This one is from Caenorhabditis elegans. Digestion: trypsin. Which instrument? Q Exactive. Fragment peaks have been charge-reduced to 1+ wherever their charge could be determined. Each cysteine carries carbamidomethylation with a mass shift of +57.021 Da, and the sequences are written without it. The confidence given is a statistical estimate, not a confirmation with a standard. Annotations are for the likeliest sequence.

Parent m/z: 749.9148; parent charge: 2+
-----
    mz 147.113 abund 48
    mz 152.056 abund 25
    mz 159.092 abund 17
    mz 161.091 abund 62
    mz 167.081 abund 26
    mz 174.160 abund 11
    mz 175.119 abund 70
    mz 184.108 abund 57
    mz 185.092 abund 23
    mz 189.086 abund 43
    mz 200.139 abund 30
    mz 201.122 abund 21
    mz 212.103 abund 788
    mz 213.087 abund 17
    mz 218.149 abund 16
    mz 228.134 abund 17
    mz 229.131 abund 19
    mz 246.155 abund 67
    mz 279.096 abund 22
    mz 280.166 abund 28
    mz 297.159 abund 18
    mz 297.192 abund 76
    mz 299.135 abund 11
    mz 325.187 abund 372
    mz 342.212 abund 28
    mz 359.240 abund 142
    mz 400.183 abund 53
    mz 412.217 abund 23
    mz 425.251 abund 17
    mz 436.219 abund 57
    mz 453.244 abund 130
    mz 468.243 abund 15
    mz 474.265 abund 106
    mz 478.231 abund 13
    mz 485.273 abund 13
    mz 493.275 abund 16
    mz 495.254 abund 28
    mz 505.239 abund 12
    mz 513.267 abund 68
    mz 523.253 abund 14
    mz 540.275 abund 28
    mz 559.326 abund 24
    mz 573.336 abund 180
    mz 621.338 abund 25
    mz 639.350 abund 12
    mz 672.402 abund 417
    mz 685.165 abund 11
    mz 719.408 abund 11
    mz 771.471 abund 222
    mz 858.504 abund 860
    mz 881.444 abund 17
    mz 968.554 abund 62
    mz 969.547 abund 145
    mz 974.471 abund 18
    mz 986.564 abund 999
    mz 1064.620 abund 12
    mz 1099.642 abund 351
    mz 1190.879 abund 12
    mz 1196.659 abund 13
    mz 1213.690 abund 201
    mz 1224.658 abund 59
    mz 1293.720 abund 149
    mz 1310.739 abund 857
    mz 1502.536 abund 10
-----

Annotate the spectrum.
175.119 [y(1)], 246.155 [y(2)], 359.240 [y(3)], 474.265 [y(4)], 573.336 [y(5)], 672.402 [y(6)], 771.471 [y(7)], 858.504 [y(8)], 986.564 [y(9)], 1099.642 [y(10)], 1213.690 [y(11)], 1310.739 [y(12)], 189.086 [b(2)], 400.183 [b(4)], 513.267 [b(5)], 229.131 [y(2)-NH3], 342.212 [y(3)-NH3], 968.554 [y(9)-H2O], 485.273 [y(9)-NH3(2+)], 1196.659 [y(11)-NH3], 1293.720 [y(12)-NH3], 495.254 [b(5)-H2O], 161.091 [a(2)], 167.081 [int SP-H2O], 184.108 [int PN-CO], 185.092 [int SP], 200.139 [int NI-CO], 212.103 [int PN], 228.134 [int NI], 299.135 [int SPN], 325.187 [int PNI], 412.217 [int SPNI], 453.244 [int PNIQ], 540.275 [int PNIQS], 639.350 [int PNIQSV]

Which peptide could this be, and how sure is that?
TSPNIQSVVVDIAR (firm)